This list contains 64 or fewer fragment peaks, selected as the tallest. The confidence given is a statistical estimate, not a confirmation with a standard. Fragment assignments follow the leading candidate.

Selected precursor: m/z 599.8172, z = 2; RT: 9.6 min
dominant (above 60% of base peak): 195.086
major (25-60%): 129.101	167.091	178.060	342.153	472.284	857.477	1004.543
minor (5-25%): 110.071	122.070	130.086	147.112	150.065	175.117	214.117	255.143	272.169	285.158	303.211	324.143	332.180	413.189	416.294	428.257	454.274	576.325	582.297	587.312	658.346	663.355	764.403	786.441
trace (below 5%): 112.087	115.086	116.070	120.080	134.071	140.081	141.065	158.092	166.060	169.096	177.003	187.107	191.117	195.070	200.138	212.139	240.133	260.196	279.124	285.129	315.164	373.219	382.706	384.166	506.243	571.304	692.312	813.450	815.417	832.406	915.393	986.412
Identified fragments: y1 +R (175.117), y2 +P (272.169), y3 +T (373.219), y4 +V (472.284), y5 +D (587.312), y6 +A (658.346), y7 +K (786.441), y8 +A (857.477), y9 +F (1004.543), y10^2 +H (571.304), b2 +GH (195.086), b3 +F (342.153), b4 +A (413.189), y1-NH3 (158.092), y2-NH3 (255.143), y4-H2O (454.274), b3-H2O (324.143), a2 (167.091), int AK (200.138), int KAD (315.164), imm. H (110.071), imm. R-NH3 (112.087), imm. F (120.080)
Peptide call: GHFAKADVTPR
How sure: confident
Mods: none
Error: -4.7 ppm
Bond coverage: 10 of 10
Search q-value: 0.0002
Protein: Large ribosomal subunit protein uL3 (rplC, Q9L0E0)
Location: 70-80
Precursor neutral mass: 1197.620 Da
Order not fixed by the main ion series: none

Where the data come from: organism=Streptomyces coelicolor A3(2). Conditions of this sample: strain: A3(2); material: 70S ribosome fraction; genotype: wild type; treatment: untreated. The digestion used trypsin. Spectra were acquired by HCD fragmentation; the instrument was Q Exactive.